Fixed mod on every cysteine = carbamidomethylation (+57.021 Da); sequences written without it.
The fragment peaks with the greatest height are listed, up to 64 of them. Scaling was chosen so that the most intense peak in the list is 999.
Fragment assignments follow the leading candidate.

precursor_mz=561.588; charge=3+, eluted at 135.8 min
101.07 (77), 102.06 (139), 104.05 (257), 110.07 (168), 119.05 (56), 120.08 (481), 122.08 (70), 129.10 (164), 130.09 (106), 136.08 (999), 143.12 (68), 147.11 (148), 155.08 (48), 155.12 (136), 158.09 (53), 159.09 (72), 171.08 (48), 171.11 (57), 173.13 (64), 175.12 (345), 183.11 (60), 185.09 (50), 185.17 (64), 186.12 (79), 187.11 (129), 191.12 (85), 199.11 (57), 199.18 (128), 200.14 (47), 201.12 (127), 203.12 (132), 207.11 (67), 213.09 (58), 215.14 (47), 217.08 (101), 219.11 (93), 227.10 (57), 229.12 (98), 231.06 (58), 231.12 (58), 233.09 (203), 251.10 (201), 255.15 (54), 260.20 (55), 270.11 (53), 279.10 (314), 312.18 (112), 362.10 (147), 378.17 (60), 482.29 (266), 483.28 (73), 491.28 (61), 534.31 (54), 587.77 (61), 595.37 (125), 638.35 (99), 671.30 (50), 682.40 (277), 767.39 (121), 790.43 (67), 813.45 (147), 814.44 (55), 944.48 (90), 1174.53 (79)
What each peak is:
175.12: y1 +R
312.18: y2 +H
482.29: y4 +GI
595.37: y5 +L
682.40: y6 +S
813.45: y7 +M
944.48: y8 +M
1174.53: y10 +N(+0.98)D
587.77: y10(2+)
279.10: b2 +YD
378.17: b3 +V
158.09: y1-NH3
251.10: a2
143.12: int LG-CO
171.11: int LG
173.13: int SL-CO
183.11: int SL-H2O
201.12: int SL
203.12: int VM-CO
231.06: int N(+0.98)D
231.12: int VM
362.10: int MN(+0.98)D
104.05: immonium M
110.07: immonium H
136.08: immonium Y
Possible identities:
* YDVMN(+0.98)DMMSLGIHR (firm)
Modifications: deamidation on N5
Chemical formula: C70H111N19O23S3
Share of listed intensity explained: 54%
Source protein: 2-methoxy-6-polyprenyl-1,4-benzoquinol methylase, mitochondrial (COQ5, Q5HYK3)
Protein positions: 79-92
Species: Homo sapiens
Neutral mass: 1681.742 Da

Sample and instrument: The sample material stems from Homo sapiens. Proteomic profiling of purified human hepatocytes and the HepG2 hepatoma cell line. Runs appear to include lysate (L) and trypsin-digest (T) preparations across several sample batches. Sample conditions: method: Q Exactive, LC-MS/MS. Digest: trypsin. The peptide ions were fragmented by HCD.